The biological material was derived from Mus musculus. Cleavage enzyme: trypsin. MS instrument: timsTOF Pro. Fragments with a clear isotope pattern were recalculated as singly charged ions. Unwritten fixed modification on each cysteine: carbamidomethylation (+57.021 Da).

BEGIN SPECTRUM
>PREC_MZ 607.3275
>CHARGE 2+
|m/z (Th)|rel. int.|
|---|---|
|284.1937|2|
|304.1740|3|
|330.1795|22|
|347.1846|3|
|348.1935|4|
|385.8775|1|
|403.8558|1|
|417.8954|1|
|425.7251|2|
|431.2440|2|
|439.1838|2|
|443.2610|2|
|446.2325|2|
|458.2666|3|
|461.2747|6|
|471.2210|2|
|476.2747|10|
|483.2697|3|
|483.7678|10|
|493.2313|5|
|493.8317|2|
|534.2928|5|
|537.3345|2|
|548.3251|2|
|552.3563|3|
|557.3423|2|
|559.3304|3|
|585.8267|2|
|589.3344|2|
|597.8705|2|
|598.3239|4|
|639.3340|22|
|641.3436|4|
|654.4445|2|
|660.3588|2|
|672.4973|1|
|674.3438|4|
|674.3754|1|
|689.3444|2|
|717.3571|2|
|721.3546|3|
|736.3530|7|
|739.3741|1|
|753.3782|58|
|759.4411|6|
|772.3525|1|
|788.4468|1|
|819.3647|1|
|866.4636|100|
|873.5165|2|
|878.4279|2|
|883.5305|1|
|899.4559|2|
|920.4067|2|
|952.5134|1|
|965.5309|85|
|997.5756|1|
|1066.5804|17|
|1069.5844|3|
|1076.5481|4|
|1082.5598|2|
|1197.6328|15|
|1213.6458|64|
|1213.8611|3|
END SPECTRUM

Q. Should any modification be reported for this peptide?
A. Yes. Reportable: hydroxyisobutyrylation on K7.

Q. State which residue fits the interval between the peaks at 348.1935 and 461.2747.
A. The peaks are 113.0812 apart, matching leucine or isoleucine (L/I) with residue mass 113.0841.

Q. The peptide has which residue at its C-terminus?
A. Lysine (K)

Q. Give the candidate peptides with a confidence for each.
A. FTVLNYK[hydroxyisobutyryl]DK (0.85)

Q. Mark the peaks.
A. b3-H2O at 330.1795; b3 at 348.1935; b4-H2O at 443.2610; y3-H2O at 458.2666; b4 at 461.2747; y3 at 476.2747; y7^2+ at 483.2697; internal-YK[hydroxyisobutyryl]D at 493.2313; parent-H2O^2+ at 598.3239; y4 at 639.3340; b6-NH3 at 721.3546; y5-NH3 at 736.3530; y5 at 753.3782; y6 at 866.4636; b7 at 952.5134; y7 at 965.5309; y8 at 1066.5804; parent at 1213.6458